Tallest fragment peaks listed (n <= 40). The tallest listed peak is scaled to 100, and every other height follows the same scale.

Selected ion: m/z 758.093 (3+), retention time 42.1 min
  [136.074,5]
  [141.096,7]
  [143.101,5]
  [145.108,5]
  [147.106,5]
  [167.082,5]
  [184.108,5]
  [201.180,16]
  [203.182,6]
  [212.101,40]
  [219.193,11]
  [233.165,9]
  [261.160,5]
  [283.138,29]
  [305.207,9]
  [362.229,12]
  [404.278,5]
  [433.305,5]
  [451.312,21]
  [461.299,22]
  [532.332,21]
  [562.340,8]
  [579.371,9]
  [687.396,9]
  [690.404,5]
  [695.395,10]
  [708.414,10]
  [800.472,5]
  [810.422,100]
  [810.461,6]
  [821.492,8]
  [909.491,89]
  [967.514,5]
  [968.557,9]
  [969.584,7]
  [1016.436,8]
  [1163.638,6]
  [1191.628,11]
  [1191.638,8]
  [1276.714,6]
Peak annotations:
* 451.312 = y1 +K(itraq8)
* 579.371 = y2 +Q
* 708.414 = y3 +E
* 821.492 = y4 +L
* 968.557 = y5 +F
* 362.229 = b1 +(itraq8)-G
* 461.299 = b2 +V
* 532.332 = b3 +A
* 695.395 = b4 +Y
* 810.422 = b5 +D
* 909.491 = b6 +V
* 1191.628 = b9 +PNA
* 562.340 = y2-NH3
* 690.404 = y3-H2O
* 433.305 = a2
* 212.101 = internal-PN
* 283.138 = internal-PNA
* 136.074 = immonium Y
* 305.207 = cleaved tag
Proposed peptide: (itraq8)-GVAYDVPNAIFLEQK(itraq8) (near certain, 99%)
PTMs: an iTRAQ 8-plex tag on the N-terminus and an iTRAQ 8-plex tag on K15
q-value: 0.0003
Source protein: Lanosterol 14-alpha demethylase (Cyp51a1, Q8K0C4)
Location: 142-156
Neutral mass: 2271.257 Da
Order not fixed by the main ion series: P7-A9

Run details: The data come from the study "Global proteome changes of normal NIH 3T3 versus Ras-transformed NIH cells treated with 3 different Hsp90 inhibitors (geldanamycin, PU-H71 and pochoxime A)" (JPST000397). Organism(s): Mus musculus. Recorded for this sample: material: cultured fibroblast cells; time: 24 h treatment; medium: DMEM with 10% fetal bovine serum; mixed in run: normal NIH-3T3 and Ras-transformed NIH-3T3 cells treated with vehicle (DMSO), geldanamycin, PU-H71 or pochoxime A. The sample was digested using trypsin. The instrument in this experiment was TripleTOF 5600.